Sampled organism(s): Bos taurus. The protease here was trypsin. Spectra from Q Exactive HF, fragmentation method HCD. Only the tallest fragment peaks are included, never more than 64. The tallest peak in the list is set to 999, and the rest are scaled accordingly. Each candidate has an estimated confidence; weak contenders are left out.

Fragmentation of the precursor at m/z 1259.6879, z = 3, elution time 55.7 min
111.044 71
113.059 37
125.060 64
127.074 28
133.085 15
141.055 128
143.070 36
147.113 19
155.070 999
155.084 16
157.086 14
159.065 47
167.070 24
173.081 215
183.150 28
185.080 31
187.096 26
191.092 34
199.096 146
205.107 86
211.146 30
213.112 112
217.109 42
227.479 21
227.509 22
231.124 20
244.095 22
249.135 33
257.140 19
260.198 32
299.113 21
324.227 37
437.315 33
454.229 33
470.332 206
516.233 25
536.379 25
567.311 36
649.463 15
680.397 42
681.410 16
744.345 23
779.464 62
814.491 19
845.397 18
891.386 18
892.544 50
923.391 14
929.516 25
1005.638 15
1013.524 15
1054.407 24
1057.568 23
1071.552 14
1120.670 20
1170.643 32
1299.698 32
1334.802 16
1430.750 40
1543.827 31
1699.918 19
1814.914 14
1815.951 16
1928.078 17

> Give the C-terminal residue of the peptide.
It is lysine (K).

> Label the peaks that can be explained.
y1 147.113 | b2 244.095 | y2 260.198 | int PII 324.227 | int PIIL 437.315 | b4 454.229 | y4 470.332 | int PMMGV 516.233 | int PIILV 536.379 | b5 567.311 | int PIILVL 649.463 | b6 680.397 | b7 779.464 | y7 814.491 | b8 892.544 | y8 929.516 | b9 1005.638 | y9 1057.568 | b10 1120.670 | y10 1170.643 | y11 1299.698 | b12 1334.802 | y12 1430.750 | y13 1543.827 | y15 1699.918 | y16 1814.914

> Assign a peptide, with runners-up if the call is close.
#1 DQPIILVLLDITPMMGVLDGVLMELQDC[Carbamidomethyl]ALPLLK	99%